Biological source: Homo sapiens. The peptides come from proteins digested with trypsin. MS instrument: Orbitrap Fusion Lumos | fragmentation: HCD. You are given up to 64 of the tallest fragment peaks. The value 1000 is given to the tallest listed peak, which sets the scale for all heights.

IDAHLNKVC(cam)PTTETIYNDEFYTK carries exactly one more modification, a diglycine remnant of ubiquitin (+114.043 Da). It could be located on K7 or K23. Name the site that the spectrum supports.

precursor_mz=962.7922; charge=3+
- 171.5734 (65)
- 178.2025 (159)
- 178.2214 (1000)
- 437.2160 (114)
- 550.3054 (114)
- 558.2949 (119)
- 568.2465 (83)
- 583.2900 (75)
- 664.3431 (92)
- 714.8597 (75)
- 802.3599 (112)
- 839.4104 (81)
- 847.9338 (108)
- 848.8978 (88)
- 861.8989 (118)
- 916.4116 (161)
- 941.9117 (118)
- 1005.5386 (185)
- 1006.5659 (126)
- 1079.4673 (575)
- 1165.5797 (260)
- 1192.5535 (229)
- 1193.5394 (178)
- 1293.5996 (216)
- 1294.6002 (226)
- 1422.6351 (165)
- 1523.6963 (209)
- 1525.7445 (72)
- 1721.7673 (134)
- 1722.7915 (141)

The evidence from y8 at 1079.4673, b9 at 1165.5797 and y9 at 1192.5535 fits K7 and not K23. Modified at K7: IDAHLNK(gg)VC(cam)PTTETIYNDEFYTK.

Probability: 0.99
Ions assigned:
558.29	y4
802.36	y6 +DE
916.41	y7 +N
1079.47	y8 +Y
1192.55	y9 +I
1293.60	y10 +T
1422.64	y11 +E
1523.70	y12 +T
1721.77	y14 +PT
437.22	b4
550.31	b5 +L
664.34	b6 +N
1005.54	b8 +K(gg)V
1165.58	b9 +C(cam)
583.29	b9 2+
839.41	b14-NH3 2+
1294.60	y10 iso1